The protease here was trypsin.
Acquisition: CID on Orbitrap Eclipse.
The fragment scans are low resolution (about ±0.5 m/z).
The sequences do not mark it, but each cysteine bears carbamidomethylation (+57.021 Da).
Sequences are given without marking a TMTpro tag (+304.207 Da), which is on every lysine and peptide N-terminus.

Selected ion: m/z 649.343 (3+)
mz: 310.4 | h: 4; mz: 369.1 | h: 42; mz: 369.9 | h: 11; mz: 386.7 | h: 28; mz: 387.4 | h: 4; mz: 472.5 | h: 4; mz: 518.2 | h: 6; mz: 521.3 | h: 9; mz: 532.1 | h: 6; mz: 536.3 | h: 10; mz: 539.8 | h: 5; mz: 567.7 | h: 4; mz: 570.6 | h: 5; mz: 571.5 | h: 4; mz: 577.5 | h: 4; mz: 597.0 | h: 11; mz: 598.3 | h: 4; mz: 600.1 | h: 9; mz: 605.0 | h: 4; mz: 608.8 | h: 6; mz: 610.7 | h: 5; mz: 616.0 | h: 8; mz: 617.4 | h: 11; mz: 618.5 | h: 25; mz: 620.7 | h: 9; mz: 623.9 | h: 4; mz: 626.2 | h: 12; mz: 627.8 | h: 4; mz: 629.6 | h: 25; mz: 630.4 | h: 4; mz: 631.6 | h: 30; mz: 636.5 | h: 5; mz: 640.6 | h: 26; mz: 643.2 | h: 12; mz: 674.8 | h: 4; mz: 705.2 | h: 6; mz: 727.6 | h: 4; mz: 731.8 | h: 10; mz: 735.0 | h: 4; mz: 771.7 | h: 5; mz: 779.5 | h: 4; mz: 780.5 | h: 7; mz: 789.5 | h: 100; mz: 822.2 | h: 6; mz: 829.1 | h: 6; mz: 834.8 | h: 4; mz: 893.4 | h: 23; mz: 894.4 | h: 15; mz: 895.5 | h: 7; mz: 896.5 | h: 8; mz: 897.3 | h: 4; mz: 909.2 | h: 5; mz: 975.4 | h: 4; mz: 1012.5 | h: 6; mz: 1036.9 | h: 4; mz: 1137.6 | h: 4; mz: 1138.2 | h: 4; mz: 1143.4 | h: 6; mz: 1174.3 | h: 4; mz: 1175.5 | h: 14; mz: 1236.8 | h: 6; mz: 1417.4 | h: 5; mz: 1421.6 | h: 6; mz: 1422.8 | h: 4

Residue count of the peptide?
It contains 14 residues.

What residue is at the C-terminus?
R, arginine.

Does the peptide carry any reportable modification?
None.

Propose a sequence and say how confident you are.
VRPDYTAQNLDHGR, fairly confident, 90%

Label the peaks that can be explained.
369.1 is y3+, 369.9 is y3+ iso1, 597.0 is y5+, 618.5 is b8++, 731.8 is b10++, 789.5 is b11++, 893.4 is y8-NH3+, 894.4 is y8-NH3+ iso1

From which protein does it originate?
Small ribosomal subunit protein mS34 (Mrps34, Q9JIK9), residues 100 to 113.

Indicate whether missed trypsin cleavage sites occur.
None were missed.

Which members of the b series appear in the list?
b8, b10 and b11.

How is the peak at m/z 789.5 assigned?
m/z 789.5 = b11++; the first 11 residues (VRPDYTAQNLD), charge 2+.